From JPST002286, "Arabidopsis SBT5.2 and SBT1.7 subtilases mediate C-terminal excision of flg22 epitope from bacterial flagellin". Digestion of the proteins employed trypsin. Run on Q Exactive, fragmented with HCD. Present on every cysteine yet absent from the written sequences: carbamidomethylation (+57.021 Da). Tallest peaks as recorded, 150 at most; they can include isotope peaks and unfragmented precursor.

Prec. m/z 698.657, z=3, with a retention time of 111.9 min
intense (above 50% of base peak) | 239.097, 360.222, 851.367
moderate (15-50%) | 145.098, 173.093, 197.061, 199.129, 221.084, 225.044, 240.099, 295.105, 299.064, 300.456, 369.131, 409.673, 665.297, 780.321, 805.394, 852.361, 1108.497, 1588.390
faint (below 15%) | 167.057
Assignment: TAVGVCAAQQGTVADCDTAAK, very likely
Formula: C83H140N26O33S2 | Bonds covered: 6 of 20 | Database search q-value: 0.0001 | From protein: Pilin (PSPTO_0927, Q888T9) | Residues: 51-71 | Residues whose order the peaks leave open: T1-A2, V3-Q10, G11-V13, C16-T18, A19-K21
Explained peaks:
m/z 145.098: y3(2+)
m/z 173.093: b2
m/z 665.297: y6
m/z 780.321: y7
m/z 851.367: y8
m/z 1108.497: y11